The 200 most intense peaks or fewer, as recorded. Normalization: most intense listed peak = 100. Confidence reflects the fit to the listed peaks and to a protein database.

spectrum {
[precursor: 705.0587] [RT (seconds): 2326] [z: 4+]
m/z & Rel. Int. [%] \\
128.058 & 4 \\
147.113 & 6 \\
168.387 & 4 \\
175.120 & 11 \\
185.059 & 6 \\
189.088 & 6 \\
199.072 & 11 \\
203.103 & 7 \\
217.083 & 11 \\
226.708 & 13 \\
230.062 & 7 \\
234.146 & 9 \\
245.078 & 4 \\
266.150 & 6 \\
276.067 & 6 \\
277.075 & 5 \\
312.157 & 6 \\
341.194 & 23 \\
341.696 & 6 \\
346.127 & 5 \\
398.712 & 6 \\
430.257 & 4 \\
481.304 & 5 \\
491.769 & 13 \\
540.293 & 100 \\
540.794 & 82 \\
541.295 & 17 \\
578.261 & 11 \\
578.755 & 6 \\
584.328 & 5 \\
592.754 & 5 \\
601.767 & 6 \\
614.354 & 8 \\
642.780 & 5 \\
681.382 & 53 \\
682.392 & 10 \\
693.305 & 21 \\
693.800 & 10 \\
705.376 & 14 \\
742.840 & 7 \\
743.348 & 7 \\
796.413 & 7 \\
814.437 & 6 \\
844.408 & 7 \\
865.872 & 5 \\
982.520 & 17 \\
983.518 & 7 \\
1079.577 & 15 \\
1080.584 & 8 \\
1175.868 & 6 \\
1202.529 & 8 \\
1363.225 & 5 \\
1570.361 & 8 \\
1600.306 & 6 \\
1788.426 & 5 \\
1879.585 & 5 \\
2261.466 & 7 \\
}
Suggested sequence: DTEQKELDQDMVTEDEDDPGSHKR
Probability: 0.99
Mods: none
Formula: C112H177N33O50S
Protein match: Bromodomain adjacent to zinc finger domain protein 1A (BAZ1A, Q9NRL2)
Protein positions: 719-742
Precursor neutral mass: 2816.206 Da
Residues the ladder does not order: D1-T2, Q4-L7, D8-Q9, D15-D17, G20-K23
Fragment annotation:
175.120 → y1
584.328 → y5
681.382 → y6
341.194 → y6^2
796.413 → y7
398.712 → y7^2
578.261 → y10^2
642.780 → y11^2
693.305 → y12^2
742.840 → y13^2
865.872 → y15^2
217.083 → b2
346.127 → b3
844.408 → b7
1202.529 → b10
601.767 → b10^2
199.072 → b2-H2O
592.754 → b10-H2O^2
189.088 → a2
245.078 → internal ED
341.696 → y6^2 M+1
682.392 → y6 M+1
743.348 → y13^2 M+1

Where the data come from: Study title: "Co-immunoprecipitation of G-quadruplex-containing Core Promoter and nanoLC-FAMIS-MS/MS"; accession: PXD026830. Derived from Homo sapiens. The sample: strain: HEK293T; material: nuclear extract; extract: pull-down with biotinylated G4-containing core promoter DNA; treatment: vehicle (DMSO). Proteins were cut into peptides with trypsin. Peptides were fragmented with HCD and the spectra were recorded on Orbitrap Exploris 480.